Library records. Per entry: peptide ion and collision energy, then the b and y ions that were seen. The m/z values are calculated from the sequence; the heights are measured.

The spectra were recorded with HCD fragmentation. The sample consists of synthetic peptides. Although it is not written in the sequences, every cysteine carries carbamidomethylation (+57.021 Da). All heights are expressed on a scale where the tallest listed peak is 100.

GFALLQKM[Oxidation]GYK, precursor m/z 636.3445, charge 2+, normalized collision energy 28
147.113 18 y1
205.097 35 b2
276.134 100 b3
310.176 2 y2
367.198 8 y3
389.218 38 b4
442.239 8 y7 2+
498.781 33 y8 2+
502.302 31 b5
514.233 17 y4
534.299 56 y9 2+
630.361 6 b6
642.328 28 y5
758.456 2 b7
770.387 54 y6
883.471 66 y7
905.491 2 b8
962.513 8 b9
996.555 21 y8
1067.592 19 y9
1125.576 10 b10

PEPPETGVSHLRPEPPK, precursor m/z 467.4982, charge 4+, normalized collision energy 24
147.113 1 y1
227.103 20 b2
244.166 1 y2
324.155 6 b3
325.191 1 y8 3+
341.218 5 y3
354.201 3 y9 3+
362.211 1 y6 2+
387.224 1 y10 3+
406.231 3 y11 3+
418.753 1 y7 2+
421.208 3 b4
434.226 2 b12 3+
439.914 7 y12 3+
466.577 3 b13 3+
487.283 4 y8 2+
509.591 3 b14 3+
515.279 7 y14 3+
530.799 13 y9 2+
547.630 100 y15 3+
550.251 6 b5
567.314 1 y5
574.293 1 b16 3+
580.333 4 y10 2+
590.644 1 y16 3+
608.844 15 y11 2+
650.836 6 b12 2+
659.367 11 y12 2+
699.362 2 b13 2+
708.320 4 b7
723.889 1 y13 2+
772.415 4 y14 2+
807.388 1 b8
836.499 1 y7

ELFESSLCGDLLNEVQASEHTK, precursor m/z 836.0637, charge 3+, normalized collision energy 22
147.113 2 y1
243.134 37 b2
248.160 1 y2
385.219 2 y3
390.202 15 b3
400.698 1 y7 2+
450.233 2 y8 2+
514.262 2 y4
514.754 1 y9 2+
519.245 13 b4
571.775 5 y10 2+
601.294 4 y5
606.277 7 b5
628.318 4 y11 2+
672.331 7 y6
684.859 3 y12 2+
693.309 3 b6
742.373 4 y13 2+
770.884 32 y14 2+
800.390 9 y7
806.393 4 b7
850.899 71 y15 2+
899.458 5 y8
907.441 36 y16 2+
950.957 51 y17 2+
966.424 3 b8
994.473 100 y18 2+
1028.501 2 y9
1058.994 45 y19 2+
1132.529 44 y20 2+
1138.472 1 b10
1142.544 6 y10
1251.556 1 b11
1255.628 2 y11

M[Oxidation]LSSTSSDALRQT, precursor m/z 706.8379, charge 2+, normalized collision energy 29
120.066 1 y1
248.124 4 y2
261.127 100 b2
348.159 35 b3
404.225 19 y3
435.191 4 b4
439.222 1 y8 2+
489.746 1 y9 2+
517.309 8 y4
533.262 1 y10 2+
536.238 2 b5
576.778 1 y11 2+
583.280 2 b11 2+
588.346 18 y5
623.271 1 b6
633.320 1 y12 2+
647.309 3 b12 2+
703.373 9 y6
710.303 1 b7
790.405 16 y7
825.329 1 b8
877.437 30 y8
896.367 1 b9
978.485 21 y9
1009.451 1 b10
1065.517 34 y10
1152.549 63 y11
1165.552 2 b11
1265.633 4 y12

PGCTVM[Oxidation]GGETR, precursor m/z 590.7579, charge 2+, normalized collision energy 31
155.081 49 b2
175.119 23 y1
276.167 62 y2
315.112 53 b3
416.160 33 b4
462.231 13 y4
513.721 27 y9 2+
515.228 21 b5
519.252 78 y5
666.288 100 y6
765.356 54 y7
866.404 49 y8
1026.434 22 y9
1083.456 59 y10

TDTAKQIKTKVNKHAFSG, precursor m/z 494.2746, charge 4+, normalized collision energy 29
163.071 9 y2
217.082 6 b2
310.140 1 y3
494.272 100 y9 2+
494.277 100 b9 2+
529.311 2 y14 3+
552.990 4 y15 3+
555.653 2 b15 3+
586.672 21 y16 3+
604.676 6 b16 3+
608.844 1 y11 2+
625.015 8 y17 3+
633.686 1 b17 3+
729.415 3 y13 2+
859.442 2 y8

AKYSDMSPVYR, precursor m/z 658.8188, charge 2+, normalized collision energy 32
175.119 12 y1
200.139 38 b2
338.182 3 y2
363.203 18 b3
437.251 1 y3
450.235 3 b4
534.303 17 y4
559.253 1 y9 2+
565.262 5 b5
621.336 20 y5
623.300 13 y10 2+
696.302 2 b6
752.376 38 y6
783.334 1 b7
867.403 23 y7
954.435 66 y8
979.455 1 b9
1117.498 100 y9
1142.519 1 b10

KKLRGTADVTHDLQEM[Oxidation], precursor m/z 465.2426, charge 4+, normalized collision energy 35
129.102 39 b2 2+
166.053 67 y1
257.197 1 b2
263.695 1 b4 2+
290.843 1 b8 3+
292.206 1 b5 2+
295.096 4 y2
342.729 1 b6 2+
357.549 1 b10 3+
378.248 2 b7 2+
403.235 10 b11 3+
435.761 17 b8 2+
441.577 100 b12 3+
479.272 30 b13 3+
485.296 21 b9 2+
521.958 14 b14 3+
535.819 10 b10 2+
552.237 1 y9 2+
564.972 2 b15 3+
604.349 4 b11 2+
661.862 23 b12 2+
718.404 14 b13 2+
782.434 4 b14 2+
870.516 2 b8
969.584 1 b9
1070.632 1 b10

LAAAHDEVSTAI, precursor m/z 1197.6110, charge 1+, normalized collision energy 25
464.262 21 b5
579.289 26 b6
708.331 46 b7
807.400 100 b8
871.416 17 y8
894.432 27 b9
942.453 8 y9
995.479 24 b10
1013.490 9 y10
1066.516 57 b11
1084.527 6 y11

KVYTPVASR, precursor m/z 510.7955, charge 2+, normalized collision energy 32
175.119 16 y1
228.171 7 b2
262.151 3 y2
265.158 2 y5 2+
529.309 44 y5
630.357 24 y6
793.420 100 y7
892.489 38 y8